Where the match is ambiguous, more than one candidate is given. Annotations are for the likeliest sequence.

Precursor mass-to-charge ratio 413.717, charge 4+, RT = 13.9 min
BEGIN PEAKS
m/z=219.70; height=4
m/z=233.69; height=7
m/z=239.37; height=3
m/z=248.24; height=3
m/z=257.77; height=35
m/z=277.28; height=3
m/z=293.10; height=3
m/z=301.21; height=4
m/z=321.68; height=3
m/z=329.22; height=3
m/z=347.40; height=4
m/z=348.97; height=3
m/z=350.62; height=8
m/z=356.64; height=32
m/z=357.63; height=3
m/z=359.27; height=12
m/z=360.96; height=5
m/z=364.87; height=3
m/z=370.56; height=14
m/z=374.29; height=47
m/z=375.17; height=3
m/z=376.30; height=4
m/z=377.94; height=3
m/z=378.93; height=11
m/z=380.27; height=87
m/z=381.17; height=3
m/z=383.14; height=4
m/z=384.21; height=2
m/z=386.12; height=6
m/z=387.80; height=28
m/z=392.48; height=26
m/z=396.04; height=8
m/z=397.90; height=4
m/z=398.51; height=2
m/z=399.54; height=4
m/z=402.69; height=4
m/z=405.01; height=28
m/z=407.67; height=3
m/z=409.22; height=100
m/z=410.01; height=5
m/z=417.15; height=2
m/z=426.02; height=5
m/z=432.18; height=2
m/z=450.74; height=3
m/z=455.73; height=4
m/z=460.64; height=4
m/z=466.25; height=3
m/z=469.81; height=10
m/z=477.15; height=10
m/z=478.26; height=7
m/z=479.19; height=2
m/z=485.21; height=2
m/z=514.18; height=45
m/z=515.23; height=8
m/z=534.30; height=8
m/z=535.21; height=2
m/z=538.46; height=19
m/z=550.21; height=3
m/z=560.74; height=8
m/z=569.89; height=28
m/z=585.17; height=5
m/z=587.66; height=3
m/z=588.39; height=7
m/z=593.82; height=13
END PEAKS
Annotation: 257.77: y4^2; 329.22: b1; 350.62: b4^2 or b7-H2O^3; 356.64: b7^3; 380.27: b8^3; 409.22: precursor-H2O^4; 466.25: b2; 469.81: b6^2; 477.15: y8^2; 514.18: y4; 515.23: y4 13C; 534.30: b7^2; 569.89: b8^2; 593.82: y10^2
Possible peptides:
  (+229.16)-VHSFTHEAPNQR 99%
Formula: C69[13C]4H111N22[15N]O21
Calculated monoisotopic mass: 1650.8429 Da
Backbone bonds with an ion: 6 of 11
Protein match: tRNA (34-2'-O)-methyltransferase regulator WDR6 (Wdr6, Q99ME2)
Protein positions: 920-931
Species: Mus musculus
Order taken from the database: S3-F4, T5-H6, P9-R12

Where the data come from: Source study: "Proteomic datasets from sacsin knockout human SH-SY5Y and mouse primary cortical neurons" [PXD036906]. The sample under study is from Mus musculus. The sample was digested using trypsin. Fragmentation | CID. Expect fragment mass errors of up to 0.5 m/z.